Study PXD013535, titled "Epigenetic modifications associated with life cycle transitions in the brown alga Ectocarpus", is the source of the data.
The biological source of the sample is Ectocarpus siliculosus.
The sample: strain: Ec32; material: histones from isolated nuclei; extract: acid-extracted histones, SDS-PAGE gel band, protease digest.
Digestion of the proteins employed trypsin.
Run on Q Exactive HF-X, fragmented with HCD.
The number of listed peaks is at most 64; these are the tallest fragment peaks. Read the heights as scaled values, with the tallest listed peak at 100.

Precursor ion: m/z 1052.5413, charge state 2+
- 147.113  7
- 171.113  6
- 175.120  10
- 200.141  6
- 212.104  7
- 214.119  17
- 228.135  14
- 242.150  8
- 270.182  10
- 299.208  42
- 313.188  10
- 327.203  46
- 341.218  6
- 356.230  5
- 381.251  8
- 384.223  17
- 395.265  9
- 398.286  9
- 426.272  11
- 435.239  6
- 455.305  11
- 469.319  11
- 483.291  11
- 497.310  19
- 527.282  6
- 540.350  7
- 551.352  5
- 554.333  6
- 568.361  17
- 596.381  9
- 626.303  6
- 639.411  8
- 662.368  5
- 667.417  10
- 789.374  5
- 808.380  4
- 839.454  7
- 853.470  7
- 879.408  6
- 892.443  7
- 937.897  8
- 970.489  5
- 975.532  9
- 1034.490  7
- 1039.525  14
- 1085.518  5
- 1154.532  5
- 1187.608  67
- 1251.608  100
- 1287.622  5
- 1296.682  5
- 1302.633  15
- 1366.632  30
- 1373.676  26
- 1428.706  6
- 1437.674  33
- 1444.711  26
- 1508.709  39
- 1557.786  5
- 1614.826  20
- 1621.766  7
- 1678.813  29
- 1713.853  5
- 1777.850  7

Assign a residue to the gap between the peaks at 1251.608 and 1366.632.
Delta = 115.024; match: aspartate (D) (residue mass 115.027).

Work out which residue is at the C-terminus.
That is arginine (R).

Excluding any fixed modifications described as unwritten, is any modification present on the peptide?
Yep: oxidation on M19.

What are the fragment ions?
{"175.120": "y(1)+ +R", "435.239": "y(3)+ +LM(ox)", "662.368": "y(5)+ +NL", "892.443": "y(7)+ +TE", "1039.525": "y(8)+ +F", "1154.532": "y(9)+ +D", "1251.608": "y(10)+ +P", "626.303": "y(10)++", "1366.632": "y(11)+ +D", "1437.674": "y(12)+ +A", "1508.709": "y(13)+ +A", "1621.766": "y(14)+ +L", "1678.813": "y(15)+ +G", "1777.850": "y(16)+ +V", "214.119": "b(3)+ +VGG", "327.203": "b(4)+ +I", "426.272": "b(5)+ +V", "483.291": "b(6)+ +G", "596.381": "b(7)+ +L", "667.417": "b(8)+ +A", "853.470": "b(10)+ +AD", "975.532": "y(8)-CH4SO+", "1187.608": "y(10)-CH4SO+", "1302.633": "y(11)-CH4SO+", "1373.676": "y(12)-CH4SO+", "1444.711": "y(13)-CH4SO+", "1557.786": "y(14)-CH4SO+", "299.208": "a(4)+", "171.113": "int. GI", "200.141": "int. NL-CO", "228.135": "int. NL", "242.150": "int. GLA", "270.182": "int. GIV", "313.188": "int. GLAA", "341.218": "int. NLL"}

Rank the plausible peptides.
1) VGGIVGLAADPDFTENLLM(ox)R 99%

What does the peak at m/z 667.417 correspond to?
Ion: b(8)+. m/z: 667.417. Corresponds to the first 8 residues (VGGIVGLA), charge 1+.

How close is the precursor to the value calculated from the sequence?
A theoretical m/z of 1052.5408 puts the error at +0.5 ppm.

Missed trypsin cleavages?
Count: 0.

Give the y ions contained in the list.
y1, y3, y5, y7, y8, y9, y10, y11, y12, y13, y14, y15 and y16.